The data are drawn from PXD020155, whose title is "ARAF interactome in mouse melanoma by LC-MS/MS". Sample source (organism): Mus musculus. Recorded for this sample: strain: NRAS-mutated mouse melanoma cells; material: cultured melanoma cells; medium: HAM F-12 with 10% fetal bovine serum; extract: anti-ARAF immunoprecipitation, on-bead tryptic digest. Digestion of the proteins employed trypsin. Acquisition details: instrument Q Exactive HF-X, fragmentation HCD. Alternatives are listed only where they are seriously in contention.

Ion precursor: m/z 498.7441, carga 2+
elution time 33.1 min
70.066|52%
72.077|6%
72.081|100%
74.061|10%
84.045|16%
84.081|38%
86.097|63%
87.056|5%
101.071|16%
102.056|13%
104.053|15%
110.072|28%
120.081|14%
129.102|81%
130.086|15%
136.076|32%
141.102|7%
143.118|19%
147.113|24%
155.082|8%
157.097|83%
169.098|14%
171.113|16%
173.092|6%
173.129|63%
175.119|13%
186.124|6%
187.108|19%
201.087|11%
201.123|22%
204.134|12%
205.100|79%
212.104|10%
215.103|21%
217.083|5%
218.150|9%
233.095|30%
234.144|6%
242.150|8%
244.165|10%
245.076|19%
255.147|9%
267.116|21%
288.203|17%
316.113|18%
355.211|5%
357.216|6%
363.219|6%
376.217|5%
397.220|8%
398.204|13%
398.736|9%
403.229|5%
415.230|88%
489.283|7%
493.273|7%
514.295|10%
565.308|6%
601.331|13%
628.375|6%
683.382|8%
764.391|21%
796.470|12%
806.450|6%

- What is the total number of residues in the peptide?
  Its length is 9 residues.

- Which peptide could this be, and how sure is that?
  1. TMYSVPNGK | almost certain

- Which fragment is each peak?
  immonium P = 70.07; immonium V = 72.08; a(1) = 74.06; immonium K-NH3 = 84.08; immonium N = 87.06; immonium M = 104.05; y(1)-H2O = 129.10; y(1)-NH3 = 130.09; immonium Y = 136.08; y(1) = 147.11; y(2)-H2O = 186.12; y(2)-NH3 = 187.11; y(2) = 204.13; a(2) = 205.10; internal-PN = 212.10; b(2) = 233.10; y(4)-H2O = 397.22; y(4)-NH3 = 398.20; y(4) = 415.23; y(5) = 514.30; y(6) = 601.33; y(7) = 764.39